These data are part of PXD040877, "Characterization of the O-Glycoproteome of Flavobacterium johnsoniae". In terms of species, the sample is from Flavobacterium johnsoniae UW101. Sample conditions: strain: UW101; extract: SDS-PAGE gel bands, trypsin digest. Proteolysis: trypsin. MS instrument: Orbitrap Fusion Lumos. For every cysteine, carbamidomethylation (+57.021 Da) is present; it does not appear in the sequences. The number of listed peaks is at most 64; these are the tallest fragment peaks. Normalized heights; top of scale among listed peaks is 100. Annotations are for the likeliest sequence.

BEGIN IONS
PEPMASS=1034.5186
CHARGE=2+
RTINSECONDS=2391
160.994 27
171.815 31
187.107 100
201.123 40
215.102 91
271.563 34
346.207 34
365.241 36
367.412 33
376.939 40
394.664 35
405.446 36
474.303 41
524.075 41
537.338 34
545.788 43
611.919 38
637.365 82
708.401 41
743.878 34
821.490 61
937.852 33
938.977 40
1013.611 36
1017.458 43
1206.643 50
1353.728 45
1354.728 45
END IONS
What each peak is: y3 (346.207), y4 (474.303), y5 (637.365), y6 (708.401), y7 (821.490), y11 (1206.643), y12 (1353.728), b2 (215.102), y2-17 (201.123), a2 (187.107), y12 iso1 (1354.728)
Peptide candidates: {"DVISANDFDAAQLAYKQAK": 0.90}
PTMs: none | Precursor error: -2.2 ppm | Bonds covered: 8 of 18 | Source protein: Efflux transporter, RND family, MFP subunit (Fjoh_1670, A5FJB1) | Observed mass: 2067.023 Da | Order taken from the database: D1-V2, I3-D7, D9-Q12, Q17-K19